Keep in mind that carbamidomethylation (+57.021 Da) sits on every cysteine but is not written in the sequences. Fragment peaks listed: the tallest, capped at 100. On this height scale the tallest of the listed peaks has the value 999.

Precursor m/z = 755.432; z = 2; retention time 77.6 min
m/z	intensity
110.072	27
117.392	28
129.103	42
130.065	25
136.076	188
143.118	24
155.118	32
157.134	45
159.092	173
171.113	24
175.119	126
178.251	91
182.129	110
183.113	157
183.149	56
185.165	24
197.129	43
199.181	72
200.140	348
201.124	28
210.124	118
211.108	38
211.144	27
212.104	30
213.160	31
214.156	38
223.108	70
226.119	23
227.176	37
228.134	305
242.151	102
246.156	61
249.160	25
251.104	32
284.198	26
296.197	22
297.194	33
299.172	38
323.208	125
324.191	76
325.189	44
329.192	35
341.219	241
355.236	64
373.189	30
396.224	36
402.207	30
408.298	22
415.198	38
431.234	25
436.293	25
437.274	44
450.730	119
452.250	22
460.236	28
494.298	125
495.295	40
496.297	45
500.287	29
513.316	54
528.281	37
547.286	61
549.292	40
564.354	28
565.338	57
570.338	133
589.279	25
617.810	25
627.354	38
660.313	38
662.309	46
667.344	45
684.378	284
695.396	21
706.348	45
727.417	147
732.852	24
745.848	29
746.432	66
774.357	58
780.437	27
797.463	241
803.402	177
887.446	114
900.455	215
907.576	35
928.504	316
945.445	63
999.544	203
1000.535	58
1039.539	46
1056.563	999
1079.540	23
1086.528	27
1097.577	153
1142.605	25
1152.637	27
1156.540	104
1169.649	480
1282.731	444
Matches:
  QVLLGAMINGPAVAR [secure, 99%]
Modifications: none
Calculated mass: 1508.8497 Da
Cleavages seen: 11 of 14
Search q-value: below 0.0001
Precursor neutral mass: 1508.849 Da
Matched peaks:
143.12 internal LG-CO
171.11 internal LG
175.12 y1
185.17 internal VL-CO
199.18 internal LL-CO
200.14 a2
210.12 b2-H2O
211.11 b2-NH3
213.16 internal VL
226.12 internal GPA
227.18 internal LL
228.13 b2
242.15 internal LGA
246.16 y2
284.20 internal LLG
323.21 b3-H2O
324.19 b3-NH3
325.19 internal GPAV
341.22 b3
355.24 internal LLGA
373.19 internal LGAM
436.29 b4-H2O
437.27 b4-NH3
494.30 b5-NH3
513.32 y5
564.35 b6-H2O
565.34 b6-NH3
570.34 y6
684.38 y7
695.40 b7-H2O
746.43 precursor-H2O^2
780.44 y8-NH3
797.46 y8
928.50 y9
999.54 y10
1039.54 y11-NH3
1056.56 y11
1169.65 y12
1282.73 y13
Further peaks fit a co-eluting peptide: YSYPILNAEMPGR, 2+, precursor 755.87. Ions: b2 251.10, y3 329.19, y4 460.24, y5 589.28, y6 660.31, y7 774.36, y8 887.45, y10 1097.58

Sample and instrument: The sample was prepared from Moorella thermoacetica ATCC 39073. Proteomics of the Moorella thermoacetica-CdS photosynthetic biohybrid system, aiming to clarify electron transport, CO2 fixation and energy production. Sample details: strain: ATCC 39073. The digestion used trypsin. Instrument = Orbitrap Fusion Lumos; fragmentation = HCD.